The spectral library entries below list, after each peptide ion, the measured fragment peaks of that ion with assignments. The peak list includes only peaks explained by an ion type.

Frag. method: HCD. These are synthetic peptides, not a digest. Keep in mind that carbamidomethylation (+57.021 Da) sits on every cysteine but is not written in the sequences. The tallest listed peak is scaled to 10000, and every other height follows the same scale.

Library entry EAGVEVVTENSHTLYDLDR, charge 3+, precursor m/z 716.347
102.0545,1455 (a1)
110.0714,1980 (immonium H)
129.1024,10000 (int. GV-CO)
136.0759,2590 (immonium Y)
157.0976,2830 (int. GV)
171.1487,1058 (int. VV-CO)
173.0922,4685 (a2)
173.1284,1593 (int. VT-CO)
175.1192,7461 (y1)
183.0765,5562 (b2-H2O)
183.1125,2747 (int. VT-H2O)
199.1436,1016 (int. VV)
201.0876,2010 (b2)
201.1232,5962 (int. VT)
213.0864,1116 (int. TE-H2O)
215.1377,1074 (int. TL)
228.1345,1001 (int. AGV)
229.1182,4958 (int. VE)
231.0973,1476 (int. TE)
240.0963,1327 (b3-H2O)
258.1080,3774 (b3)
286.1393,3264 (int. GVE)
328.1876,1013 (int. VEV)
329.1832,1667 (a4)
339.1668,3530 (b4-H2O)
357.1761,1039 (b4)
385.2055,897 (int. GVEV)
403.2296,5986 (y3)
468.2097,1228 (b5-H2O)
507.7552,1520 (y8-H2O++)
518.2576,1880 (y4)
617.2938,1240 (y10++)
673.3164,1093 (y11-NH3++)
681.3190,3193 (y5)
723.3428,1660 (y12-H2O++)
723.8331,1203 (y12-NH3++)
732.3400,2739 (y12++)
773.3698,1350 (y13-NH3++)
781.8794,1620 (y13++)
794.4072,3474 (y6)
895.4539,5815 (y7)
1032.5157,2788 (y8)
1119.5427,2230 (y9)
1233.5857,1775 (y10)
1362.6299,1144 (y11)
1463.6849,2666 (y12)
Estimated probability: 99%

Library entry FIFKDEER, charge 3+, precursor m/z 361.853
120.0808,10000 (immonium F)
175.1190,492 (y1)
233.1648,5581 (a2)
261.1597,715 (b2)
276.1706,746 (int. FK)
304.1614,1081 (y2)
330.1532,858 (y5-NH3++)
338.6665,2732 (y5++)
391.1977,231 (int. FKD)
403.1959,284 (y6-H2O++)
403.6884,270 (y6-NH3++)
412.2006,9053 (y6++)
415.1938,141 (y3-H2O)
433.2040,1081 (y3)
468.7427,2461 (y7++)
520.2401,122 (int. FKDE)
530.2200,124 (y4-H2O)
531.2035,109 (y4-NH3)
548.2310,6377 (y4)
676.3261,2727 (y5)
823.3948,747 (y6)
Estimated probability: 99%

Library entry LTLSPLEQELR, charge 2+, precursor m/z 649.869
157.0972,121 (int. SP-CO)
173.1285,346 (int. LS-CO)
175.1190,406 (y1)
183.1493,327 (int. PL-CO)
185.0920,122 (int. SP)
187.1441,2306 (a2)
197.1284,1484 (b2-H2O)
201.1233,942 (int. LS)
211.1440,274 (int. PL)
215.1389,2874 (b2)
284.1605,526 (int. TLS-H2O)
288.2029,670 (y2)
298.1761,113 (int. LSP)
302.1709,712 (int. TLS)
310.2123,2267 (b3-H2O)
328.2227,220 (b3)
340.1869,184 (int. PLE)
387.2599,210 (a4)
397.2443,561 (b4-H2O)
415.2552,754 (b4)
417.2454,231 (y3)
433.7391,108 (y7-H2O++)
442.7452,5273 (y7++)
468.2461,106 (int. PLEQ)
477.2569,318 (y8-H2O++)
486.2615,1232 (y8++)
533.7988,272 (y9-H2O++)
545.3043,926 (y4)
584.3218,141 (y10-H2O++)
597.2871,128 (int. PLEQE)
640.8652,242 (precursor-H2O++)
656.3371,101 (y5-H2O)
674.3468,1327 (y5)
787.4308,902 (y6)
867.4584,238 (y7-NH3)
884.4835,10000 (y7)
953.5058,139 (y8-H2O)
954.4941,101 (y8-NH3)
971.5159,4875 (y8)
1066.5948,118 (y9-H2O)
1084.6001,2644 (y9)
1185.6464,492 (y10)
Estimated probability: 99%

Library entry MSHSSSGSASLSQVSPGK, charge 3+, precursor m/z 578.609
147.1125,817 (y1)
173.1284,1107 (int. SL-CO)
201.1231,903 (int. SL)
204.1337,797 (y2)
216.0983,927 (int. SQ)
301.1865,7368 (y3)
343.1795,753 (y7-NH3++)
351.6935,1040 (y7++)
381.1472,603 (b8++)
388.2183,6353 (y4)
416.6674,1255 (b9++)
443.2428,651 (y9-NH3++)
451.1748,4192 (b10-H2O++)
460.1826,2842 (b10++)
487.2881,4216 (y5)
507.7209,1936 (b11-H2O++)
516.7243,635 (b11++)
551.2351,1137 (b12-H2O++)
560.2372,2023 (b12++)
572.6021,3406 (precursor-H2O+++)
598.3199,1064 (y6-NH3)
624.2689,997 (b13++)
673.8007,779 (b14++)
685.3522,1024 (y7-NH3)
702.3781,10000 (y7)
743.2746,1323 (b8-H2O)
761.2891,1909 (b8)
814.3228,1155 (b9-H2O)
815.4583,2180 (y8)
832.3276,1909 (b9)
901.3420,5117 (b10-H2O)
902.5061,2147 (y9)
919.3564,4170 (b10)
1014.4259,948 (b11-H2O)
1032.4474,1185 (b11)
Estimated probability: 99%

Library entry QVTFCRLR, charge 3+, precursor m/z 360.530
120.0808,622 (immonium F)
173.1282,186 (int. VT-CO)
175.1189,819 (y1)
183.1127,2355 (int. VT-H2O)
200.1394,452 (a2)
201.1234,161 (int. VT)
210.1235,204 (b2-H2O)
211.1076,217 (b2-NH3)
221.1282,394 (int. TF-CO)
249.1231,140 (int. TF)
284.8216,309 (y6+++)
288.2029,260 (y2)
301.1864,151 (a3)
302.6707,1407 (y4++)
312.1548,325 (b3-NH3)
354.5269,10000 (precursor-H2O+++)
367.6922,168 (y5-NH3++)
376.2049,3086 (y5++)
387.6889,180 (b6-H2O++)
417.7229,301 (y6-H2O++)
418.2176,190 (y6-NH3++)
426.7287,8579 (y6++)
427.2756,139 (y3-NH3)
476.2631,955 (y7++)
587.3071,505 (y4-NH3)
Estimated probability: 99%